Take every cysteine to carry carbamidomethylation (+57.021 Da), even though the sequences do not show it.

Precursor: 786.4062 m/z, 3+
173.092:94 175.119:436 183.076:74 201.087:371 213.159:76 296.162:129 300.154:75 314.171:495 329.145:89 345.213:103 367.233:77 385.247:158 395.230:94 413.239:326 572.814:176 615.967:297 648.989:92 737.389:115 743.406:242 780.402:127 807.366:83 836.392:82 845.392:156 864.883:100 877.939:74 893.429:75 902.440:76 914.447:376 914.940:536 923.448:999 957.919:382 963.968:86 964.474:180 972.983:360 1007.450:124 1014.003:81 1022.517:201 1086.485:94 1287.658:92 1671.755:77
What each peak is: y1 +R 175.119; y10++ 572.814; y13++ +LTD 737.389; y16++ +PCD 923.448; y17++ +V 972.983; y18++ +V 1022.517; b2 +EA 201.087; b3 +L 314.171; b4 +V 413.239; y16-H2O++ 914.447; y16-NH3++ 914.940; y17-H2O++ 963.968; y17-NH3++ 964.474; b2-H2O 183.076; b3-H2O 296.162; b4-H2O 395.230; a2 173.092; a4 385.247; precursor-H2O+++ 780.402; int(LV) 213.159; int(VEA) 300.154
Ranking:
- EALVVPCDLTDRESVEAAARR, probability 90%
PTMs: only the fixed ones | Calculated mass: 2356.1805 Da | Cleavages seen: 7 of 20 | From protein: Short chain dehydrogenase/reductase (FRAAL3042, Q0RLB9) | Protein positions: 83-103 | Protein's organism: Frankia alni | Observed mass: 2356.197 Da | Residues the ladder does not order: E1-A2, P6-D8, L9-D11, R12-R20

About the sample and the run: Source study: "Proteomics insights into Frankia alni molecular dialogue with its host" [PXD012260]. Sample species: Frankia alni ACN14a. The sample: strain: ACN14a. The protein sample was treated with trypsin for digestion. The instrument was Q Exactive.